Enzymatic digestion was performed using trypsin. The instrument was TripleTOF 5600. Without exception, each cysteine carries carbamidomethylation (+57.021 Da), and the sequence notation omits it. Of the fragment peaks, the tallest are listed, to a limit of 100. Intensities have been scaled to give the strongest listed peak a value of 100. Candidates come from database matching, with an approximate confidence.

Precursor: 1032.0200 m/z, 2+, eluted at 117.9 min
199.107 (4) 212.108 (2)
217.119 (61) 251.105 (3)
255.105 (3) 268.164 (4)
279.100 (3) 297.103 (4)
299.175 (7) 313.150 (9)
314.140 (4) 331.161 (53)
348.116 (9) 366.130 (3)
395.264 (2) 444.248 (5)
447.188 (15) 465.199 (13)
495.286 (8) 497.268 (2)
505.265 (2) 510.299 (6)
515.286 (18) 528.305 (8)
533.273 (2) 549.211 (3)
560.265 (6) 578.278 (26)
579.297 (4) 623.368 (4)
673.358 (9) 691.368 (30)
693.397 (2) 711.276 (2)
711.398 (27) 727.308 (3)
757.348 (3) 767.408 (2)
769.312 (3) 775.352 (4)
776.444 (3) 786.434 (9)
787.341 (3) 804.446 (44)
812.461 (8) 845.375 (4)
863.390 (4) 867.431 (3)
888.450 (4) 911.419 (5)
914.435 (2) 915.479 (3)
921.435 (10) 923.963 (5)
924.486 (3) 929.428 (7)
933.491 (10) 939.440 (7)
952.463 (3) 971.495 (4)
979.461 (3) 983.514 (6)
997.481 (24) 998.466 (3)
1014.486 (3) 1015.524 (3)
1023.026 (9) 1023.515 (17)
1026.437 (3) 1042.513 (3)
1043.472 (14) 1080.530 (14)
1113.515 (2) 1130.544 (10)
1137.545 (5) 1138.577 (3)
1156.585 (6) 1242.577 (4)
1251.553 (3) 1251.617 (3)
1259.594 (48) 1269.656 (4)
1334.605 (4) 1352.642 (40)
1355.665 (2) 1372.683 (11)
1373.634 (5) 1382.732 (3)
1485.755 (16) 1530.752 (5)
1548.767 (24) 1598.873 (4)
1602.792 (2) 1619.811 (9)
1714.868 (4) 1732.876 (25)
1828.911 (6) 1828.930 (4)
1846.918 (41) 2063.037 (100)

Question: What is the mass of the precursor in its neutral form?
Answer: It is 2062.025 Da, since (m/z − 1.00728) × 2 gives that value.

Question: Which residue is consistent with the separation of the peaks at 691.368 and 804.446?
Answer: Delta = 113.078; match: leucine or isoleucine (L/I) (residue mass 113.084).

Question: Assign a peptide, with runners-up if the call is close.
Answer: DYSVILIEM(ox)GNTPVALNPT [99%]

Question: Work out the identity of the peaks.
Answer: 217.119: y2, 331.161: y3, 444.248: y4, 515.286: y5, 711.398: y7, 812.461: y8, 983.514: y10, 1130.544: y11, 1259.594: y12, 1372.683: y13, 1485.755: y14, 1598.873: y15, 279.100: b2, 366.130: b3, 465.199: b4, 578.278: b5, 691.368: b6, 804.446: b7, 933.491: b8, 1080.530: b9, 1137.545: b10, 1251.617: b11, 1352.642: b12, 1548.767: b14, 1619.811: b15, 1732.876: b16, 1846.918: b17, 199.107: y2-H2O, 313.150: y3-H2O, 314.140: y3-NH3, 497.268: y5-H2O, 693.397: y7-H2O, 1113.515: y11-NH3, 1242.577: y12-NH3, 1355.665: y13-NH3, 348.116: b3-H2O, 447.188: b4-H2O, 560.265: b5-H2O, 673.358: b6-H2O, 786.434: b7-H2O, 915.479: b8-H2O, 1334.605: b12-H2O, 1530.752: b14-H2O, 1602.792: b15-NH3, 1714.868: b16-H2O, 1828.911: b17-H2O, 251.105: a2, 1023.026: precursor-H2O(2+), 1023.515: precursor-NH3(2+), 2063.037: precursor, 268.164: int. PVA